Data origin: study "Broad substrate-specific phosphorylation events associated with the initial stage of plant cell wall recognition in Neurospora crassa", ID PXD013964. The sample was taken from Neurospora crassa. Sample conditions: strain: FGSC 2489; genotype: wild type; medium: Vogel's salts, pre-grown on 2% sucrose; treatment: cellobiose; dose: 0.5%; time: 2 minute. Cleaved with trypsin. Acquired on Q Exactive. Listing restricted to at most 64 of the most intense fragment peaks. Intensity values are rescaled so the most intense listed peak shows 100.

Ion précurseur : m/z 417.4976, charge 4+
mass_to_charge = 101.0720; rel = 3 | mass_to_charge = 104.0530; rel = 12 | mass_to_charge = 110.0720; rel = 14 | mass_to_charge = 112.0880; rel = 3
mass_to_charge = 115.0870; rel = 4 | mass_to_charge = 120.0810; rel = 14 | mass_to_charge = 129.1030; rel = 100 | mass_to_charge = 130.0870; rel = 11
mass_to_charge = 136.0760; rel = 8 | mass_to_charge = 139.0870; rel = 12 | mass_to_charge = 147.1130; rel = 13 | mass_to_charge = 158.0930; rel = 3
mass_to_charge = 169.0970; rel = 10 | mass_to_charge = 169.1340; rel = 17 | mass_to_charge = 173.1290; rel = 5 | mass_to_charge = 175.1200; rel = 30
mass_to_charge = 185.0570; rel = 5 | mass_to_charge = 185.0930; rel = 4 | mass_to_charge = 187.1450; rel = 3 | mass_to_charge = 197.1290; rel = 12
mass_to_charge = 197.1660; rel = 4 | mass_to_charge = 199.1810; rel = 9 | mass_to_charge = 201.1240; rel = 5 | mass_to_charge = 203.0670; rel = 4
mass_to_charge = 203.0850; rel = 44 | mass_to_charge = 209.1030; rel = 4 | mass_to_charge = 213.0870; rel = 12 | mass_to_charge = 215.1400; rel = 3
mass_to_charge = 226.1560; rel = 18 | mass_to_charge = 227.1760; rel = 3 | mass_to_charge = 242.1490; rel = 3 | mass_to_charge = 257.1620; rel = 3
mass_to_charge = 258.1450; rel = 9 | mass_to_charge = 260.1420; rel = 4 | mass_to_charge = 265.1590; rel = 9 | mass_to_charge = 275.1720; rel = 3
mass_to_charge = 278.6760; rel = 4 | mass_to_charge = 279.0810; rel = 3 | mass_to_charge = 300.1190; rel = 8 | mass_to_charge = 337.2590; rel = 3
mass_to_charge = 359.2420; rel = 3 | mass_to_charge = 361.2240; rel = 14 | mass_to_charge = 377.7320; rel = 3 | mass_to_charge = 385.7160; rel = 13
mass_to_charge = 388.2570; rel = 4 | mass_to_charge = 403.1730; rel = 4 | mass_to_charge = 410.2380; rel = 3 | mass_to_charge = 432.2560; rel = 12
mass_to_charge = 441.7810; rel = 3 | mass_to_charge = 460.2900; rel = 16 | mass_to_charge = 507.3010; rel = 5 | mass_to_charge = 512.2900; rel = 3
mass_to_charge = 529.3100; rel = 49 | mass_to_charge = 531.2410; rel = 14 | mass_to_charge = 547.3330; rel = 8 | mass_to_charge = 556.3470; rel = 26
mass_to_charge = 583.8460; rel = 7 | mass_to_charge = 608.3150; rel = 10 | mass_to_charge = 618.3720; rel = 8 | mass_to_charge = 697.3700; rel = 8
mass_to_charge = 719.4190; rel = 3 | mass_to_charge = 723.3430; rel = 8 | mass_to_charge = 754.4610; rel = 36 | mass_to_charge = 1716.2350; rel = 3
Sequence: KLLSPDMKPKPASVR
Conf.: confident, 99%
PTMs: none; Molecular formula: C74H131N21O20S; Calculated mass: 1665.9600 Da; Precursor mass error: +0.8 ppm; Explained intensity: 34%; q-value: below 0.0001; Protein's organism: Neurospora crassa; Order not shown by the fragments: K1-D6, P9-K10, S13-V14
Peak labels:
ion	m/z
y1 +R	175.1200
y3 +SV	361.2240
y4 +A	432.2560
y5 +P	529.3100
y5(2+)	265.1590
y7 +PK	754.4610
y7(2+)	377.7320
y8(2+) +K	441.7810
y9(2+) +M	507.3010
b11(2+)	618.3720
y1-NH3	158.0930
y2-NH3	257.1620
y5-NH3	512.2900
b3-H2O	337.2590
b3-H2O(2+)	169.1340
internal-ASV	258.1450
internal-SPD	300.1190
internal-PDMKPK	697.3700
immonium M	104.0530
immonium R-NH3	112.0880